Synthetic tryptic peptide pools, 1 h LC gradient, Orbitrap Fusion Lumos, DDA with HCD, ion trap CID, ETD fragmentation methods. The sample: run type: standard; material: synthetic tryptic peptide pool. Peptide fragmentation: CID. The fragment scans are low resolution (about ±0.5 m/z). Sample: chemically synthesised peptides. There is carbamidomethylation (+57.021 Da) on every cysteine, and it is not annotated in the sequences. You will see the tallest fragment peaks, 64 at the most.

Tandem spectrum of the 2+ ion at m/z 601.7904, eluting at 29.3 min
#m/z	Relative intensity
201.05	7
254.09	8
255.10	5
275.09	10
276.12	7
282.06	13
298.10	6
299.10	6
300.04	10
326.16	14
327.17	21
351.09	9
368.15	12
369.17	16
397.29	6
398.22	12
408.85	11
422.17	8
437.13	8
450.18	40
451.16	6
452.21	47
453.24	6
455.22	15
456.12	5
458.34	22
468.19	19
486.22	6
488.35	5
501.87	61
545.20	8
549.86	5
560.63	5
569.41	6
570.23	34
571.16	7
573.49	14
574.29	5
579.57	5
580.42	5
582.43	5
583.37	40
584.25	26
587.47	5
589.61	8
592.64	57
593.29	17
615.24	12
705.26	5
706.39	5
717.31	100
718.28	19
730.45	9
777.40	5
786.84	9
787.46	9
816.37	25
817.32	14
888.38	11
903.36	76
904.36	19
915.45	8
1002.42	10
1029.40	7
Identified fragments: 717.31 -> y6, 903.36 -> y8, 501.87 -> y9++, 592.64 -> parent-H2O++, 452.21 -> y8++, 570.23 -> y5, 816.37 -> y7, 468.19 -> b5-H2O, 718.28 -> y6 iso1, 904.36 -> y8 iso1, 369.17 -> b4-H2O, 455.22 -> y4, 282.06 -> b3-H2O, 368.15 -> y3, 615.24 -> b6-H2O, 408.85 -> y7++, 1002.42 -> y9, 300.04 -> b3, 437.13 -> y4-H2O, 201.05 -> b2, 1029.40 -> b10-H2O, 571.16 -> y5 iso1, 486.22 -> b5, 255.10 -> y2, 456.12 -> y4 iso1
Candidate: EAVSVM[Oxidation]DSLVH
Estimated probability: 99%
Modified residues: oxidation on M6
Formula: C50H83N13O19S
Mass error: +1.1 ppm
Backbone bonds with an ion: 8 of 10
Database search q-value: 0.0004
Termini: one end was not made by the enzyme
Residues the ladder does not order: E1-A2, V10-H11